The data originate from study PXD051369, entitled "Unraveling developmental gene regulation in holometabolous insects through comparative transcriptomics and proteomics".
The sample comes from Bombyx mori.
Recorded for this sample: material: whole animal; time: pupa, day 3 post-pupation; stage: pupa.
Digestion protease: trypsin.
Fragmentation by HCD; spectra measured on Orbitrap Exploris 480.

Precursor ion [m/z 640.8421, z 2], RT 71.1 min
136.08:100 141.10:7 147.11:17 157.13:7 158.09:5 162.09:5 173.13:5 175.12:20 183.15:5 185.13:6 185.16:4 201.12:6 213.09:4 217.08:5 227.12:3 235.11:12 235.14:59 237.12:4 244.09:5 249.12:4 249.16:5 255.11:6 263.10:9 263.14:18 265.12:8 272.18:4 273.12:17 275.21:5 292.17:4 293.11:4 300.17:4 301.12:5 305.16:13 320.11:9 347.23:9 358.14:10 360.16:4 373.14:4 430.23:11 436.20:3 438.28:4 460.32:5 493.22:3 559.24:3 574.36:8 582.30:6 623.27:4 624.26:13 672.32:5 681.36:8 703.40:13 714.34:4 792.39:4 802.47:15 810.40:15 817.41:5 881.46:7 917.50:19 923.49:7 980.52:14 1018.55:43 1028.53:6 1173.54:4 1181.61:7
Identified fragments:
mz,ion
147.11,y1
347.23,y3
460.32,y4
574.36,y5
703.40,y6
802.47,y7
917.50,y8
1018.55,y9
1181.61,y10
263.14,b2
582.30,y10-H2O^2
235.14,a2
173.13,internal-LS-CO
201.12,internal-LS
217.08,internal-TD
237.12,internal-YT-CO
244.09,internal-EN
265.12,internal-YT
136.08,imm. Y
Putative peptide: VYTDVENLSIK 99%
Chemical formula: C57H93N13O20; Precursor error: +2.9 ppm; Matched intensity: 54%; Cleavages seen: 9 of 10; Residues the ladder does not order: S9-I10